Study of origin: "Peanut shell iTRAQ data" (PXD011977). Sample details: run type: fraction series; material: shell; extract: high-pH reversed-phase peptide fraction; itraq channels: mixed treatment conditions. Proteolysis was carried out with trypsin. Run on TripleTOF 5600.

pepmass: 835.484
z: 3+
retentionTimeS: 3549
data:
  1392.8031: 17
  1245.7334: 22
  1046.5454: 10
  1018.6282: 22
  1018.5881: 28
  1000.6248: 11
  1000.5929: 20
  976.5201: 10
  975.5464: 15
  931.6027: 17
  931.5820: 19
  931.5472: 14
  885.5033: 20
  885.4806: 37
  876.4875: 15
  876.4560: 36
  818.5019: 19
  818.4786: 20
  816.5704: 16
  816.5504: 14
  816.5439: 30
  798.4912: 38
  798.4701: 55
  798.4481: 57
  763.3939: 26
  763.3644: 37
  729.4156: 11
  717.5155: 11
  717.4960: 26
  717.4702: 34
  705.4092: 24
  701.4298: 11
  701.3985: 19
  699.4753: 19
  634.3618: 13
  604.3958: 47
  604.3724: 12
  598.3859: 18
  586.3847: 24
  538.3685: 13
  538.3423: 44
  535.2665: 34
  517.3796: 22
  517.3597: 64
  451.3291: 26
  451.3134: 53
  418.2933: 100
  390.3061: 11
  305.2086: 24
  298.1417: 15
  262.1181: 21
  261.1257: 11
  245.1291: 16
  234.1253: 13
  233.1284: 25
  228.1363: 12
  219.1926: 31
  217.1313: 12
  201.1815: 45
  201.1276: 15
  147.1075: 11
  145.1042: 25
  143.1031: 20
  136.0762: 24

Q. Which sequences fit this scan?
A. (itraq8)-LVSLVDSLNFNLSPYSK(itraq8)
Conf.: 99%
Other possibilities: none close

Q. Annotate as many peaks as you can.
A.
- 136.0762: imm(Y)
- 234.1253: internal NF-CO
- 262.1181: internal NF
- 390.3061: a1
- 418.2933: b1
- 451.3134: y1
- 517.3597: b2
- 538.3423: y2
- 586.3847: b3-H2O
- 604.3958: b3
- 699.4753: b4-H2O
- 717.4702: b4
- 798.4701: y4
- 816.5504: b5
- 885.4806: y13-H2O++
- 885.5033: y5
- 931.5820: b6
- 1000.5929: b7-H2O
- 1018.6282: b7
- 1245.7334: b9
- 1392.8031: b10

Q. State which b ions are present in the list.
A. b1, b2, b3, b4, b5, b6, b7, b9 and b10.

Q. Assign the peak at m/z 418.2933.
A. Identity of m/z 418.2933: b1 - the first residue (L), charge 1+.

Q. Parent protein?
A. GDSL esterase/lipase (Ahy_A10g051274, A0A445BCB9), residues 867 to 883.